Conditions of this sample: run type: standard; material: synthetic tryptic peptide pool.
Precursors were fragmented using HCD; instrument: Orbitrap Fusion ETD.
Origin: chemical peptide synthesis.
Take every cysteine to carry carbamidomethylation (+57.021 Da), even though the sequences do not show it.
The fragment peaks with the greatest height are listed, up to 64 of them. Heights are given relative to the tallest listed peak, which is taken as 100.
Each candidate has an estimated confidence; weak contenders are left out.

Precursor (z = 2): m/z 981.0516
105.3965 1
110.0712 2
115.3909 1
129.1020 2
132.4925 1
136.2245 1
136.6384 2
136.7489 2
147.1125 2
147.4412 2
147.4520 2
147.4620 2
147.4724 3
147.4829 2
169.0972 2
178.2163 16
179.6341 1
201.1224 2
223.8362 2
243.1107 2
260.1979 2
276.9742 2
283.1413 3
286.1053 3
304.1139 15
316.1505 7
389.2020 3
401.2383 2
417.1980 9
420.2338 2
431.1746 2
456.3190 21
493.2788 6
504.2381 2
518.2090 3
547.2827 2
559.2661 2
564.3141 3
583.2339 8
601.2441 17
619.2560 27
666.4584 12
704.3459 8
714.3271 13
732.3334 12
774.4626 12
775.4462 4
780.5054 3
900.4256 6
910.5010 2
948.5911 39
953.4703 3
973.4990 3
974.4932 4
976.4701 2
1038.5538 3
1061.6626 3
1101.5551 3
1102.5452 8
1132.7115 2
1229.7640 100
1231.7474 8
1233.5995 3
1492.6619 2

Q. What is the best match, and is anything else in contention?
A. STDLSDIPALPANPIPVIK (99%)

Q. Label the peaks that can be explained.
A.
129.10 y1-H2O
147.11 y1
169.10 int(PA)
201.12 int(LS)
260.20 y2
283.14 int(PAN)
286.11 b3-H2O
304.11 b3
316.15 int(DLS)
389.20 a4
417.20 b4
431.17 int(DLSD)
456.32 y4
493.28 int(PANPI)
504.24 b5
564.31 int(PALPAN)
601.24 b6-H2O
619.26 b6
666.46 y6
704.35 a7
714.33 b7-H2O
732.33 b7
780.51 y7
900.43 b9
948.59 y9
1061.66 y10
1132.71 y11
1229.76 y12

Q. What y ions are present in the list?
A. y1, y2, y4, y6, y7, y9, y10, y11 and y12.

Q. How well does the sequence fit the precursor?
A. The calculated value is m/z 981.0513, and the resulting error is +0.3 ppm.